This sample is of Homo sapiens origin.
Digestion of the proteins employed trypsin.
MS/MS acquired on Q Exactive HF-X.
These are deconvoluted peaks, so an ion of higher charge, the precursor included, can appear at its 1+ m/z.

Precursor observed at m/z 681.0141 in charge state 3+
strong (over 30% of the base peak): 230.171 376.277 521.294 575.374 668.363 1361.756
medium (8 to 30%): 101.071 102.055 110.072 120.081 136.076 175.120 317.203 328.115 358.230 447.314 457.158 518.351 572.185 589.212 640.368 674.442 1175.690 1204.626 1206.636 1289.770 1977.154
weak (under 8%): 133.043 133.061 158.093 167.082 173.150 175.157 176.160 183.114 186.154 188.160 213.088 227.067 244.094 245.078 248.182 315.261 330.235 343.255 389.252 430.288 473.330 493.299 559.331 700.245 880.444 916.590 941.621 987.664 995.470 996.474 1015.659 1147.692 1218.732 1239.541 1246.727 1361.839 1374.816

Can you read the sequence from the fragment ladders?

Precursor m/z = 681.0141, charge = 3+, neutral mass = 2040.020 Da.

We read the y series from the C-terminus, starting from water plus a proton (19.018):
y1 376.277: +357.259 = K(+229.16)
y2 447.314: +71.037 = A
y3 518.351: +71.037 = A
y4 575.374: +57.023 = G
y5 674.442: +99.068 = V
The gap from the last y ion to the whole peptide (MH+) is 1366.59, which corresponds to a gap of unknown composition

b series, N-terminal residue first, counted from a proton (1.007):
b1 358.230: +357.223 = Q with the terminal +229.16
b2 521.294: +163.064 = Y
b3 668.363: +147.069 = F
b5 880.444: +212.081 = a gap that could be D + P
b6 995.470: +115.026 = D
b8 1239.541: +244.071 = a gap that could be D + E, or M(+15.99) + P

Joining the ladders at b 1239.541 and y 674.442: 128.05 = Q

The steps fix [TMT6plex]-QYF<212.081>D<244.071>QVGAAK[TMT6plex], where a mass stands for residues that they leave open.

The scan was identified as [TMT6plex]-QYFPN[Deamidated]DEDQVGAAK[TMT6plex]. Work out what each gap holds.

212.081 = PN[Deamidated] (calculated 212.080)
244.071 = ED (calculated 244.070)
Calculated mass 2040.021 Da; observed 2040.020 Da.

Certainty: 0.98
Ions assigned: 230.171 (cleaved tag), 575.374 (y4), 668.363 (b3), 521.294 (b2), 376.277 (y1), 358.230 (b1), 447.314 (y2), 640.368 (a3), 328.115 (internal-PN[Deamidated]D), 120.081 (immonium F), 572.185 (internal-PN[Deamidated]DED), 136.076 (immonium Y), 101.071 (immonium Q), 518.351 (y3), 674.442 (y5), 102.055 (immonium E), 457.158 (internal-PN[Deamidated]DE), 700.245 (internal-PN[Deamidated]DEDQ), 493.299 (a2), 1239.541 (b8), 330.235 (a1), 995.470 (b6), 880.444 (b5), 430.288 (y2-NH3)